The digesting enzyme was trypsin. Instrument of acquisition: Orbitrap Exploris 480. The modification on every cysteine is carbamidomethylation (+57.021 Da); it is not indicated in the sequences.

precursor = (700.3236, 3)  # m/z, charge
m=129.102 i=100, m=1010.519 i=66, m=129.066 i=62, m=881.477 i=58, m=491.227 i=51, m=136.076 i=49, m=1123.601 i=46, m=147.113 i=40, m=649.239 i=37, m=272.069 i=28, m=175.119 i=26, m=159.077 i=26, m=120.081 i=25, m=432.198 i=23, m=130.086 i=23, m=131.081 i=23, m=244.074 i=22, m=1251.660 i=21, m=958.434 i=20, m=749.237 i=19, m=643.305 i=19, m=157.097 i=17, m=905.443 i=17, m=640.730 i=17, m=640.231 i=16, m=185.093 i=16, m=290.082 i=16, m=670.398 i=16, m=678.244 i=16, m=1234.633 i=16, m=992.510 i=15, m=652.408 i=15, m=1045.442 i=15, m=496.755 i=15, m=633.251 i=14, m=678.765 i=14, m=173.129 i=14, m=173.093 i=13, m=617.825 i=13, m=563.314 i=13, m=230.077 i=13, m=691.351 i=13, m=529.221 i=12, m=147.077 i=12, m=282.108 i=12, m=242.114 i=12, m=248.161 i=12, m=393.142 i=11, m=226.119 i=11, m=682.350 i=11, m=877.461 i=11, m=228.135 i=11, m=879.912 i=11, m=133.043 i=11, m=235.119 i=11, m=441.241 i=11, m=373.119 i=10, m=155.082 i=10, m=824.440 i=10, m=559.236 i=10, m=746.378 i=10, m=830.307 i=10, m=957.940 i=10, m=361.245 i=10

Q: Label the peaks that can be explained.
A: y1 +K (147.113) | y2 +T (248.161) | y3 +L (361.245) | y5 +YK (652.408) | y8 +GGD (881.477) | y8²⁺ (441.241) | y9 +E (1010.519) | y10 +I (1123.601) | y11 +Q (1251.660) | y16²⁺ (905.443) | b2 +EC (290.082) | b6 (749.237) | y1-H2O (129.102) | y1-NH3 (130.086) | y9-H2O (992.510) | y9-H2O²⁺ (496.755) | y11-NH3 (1234.633) | y11-NH3²⁺ (617.825) | b2-H2O (272.069) | b3-H2O (373.119) | b7-H2O (830.307) | int GGD (230.077) | int GGDY (393.142) | immonium C(cam) (133.043) | immonium Y (136.076)

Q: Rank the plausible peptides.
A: ECTEDNVQIEGGDYKLTK 99%

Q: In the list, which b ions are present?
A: b2 and b6.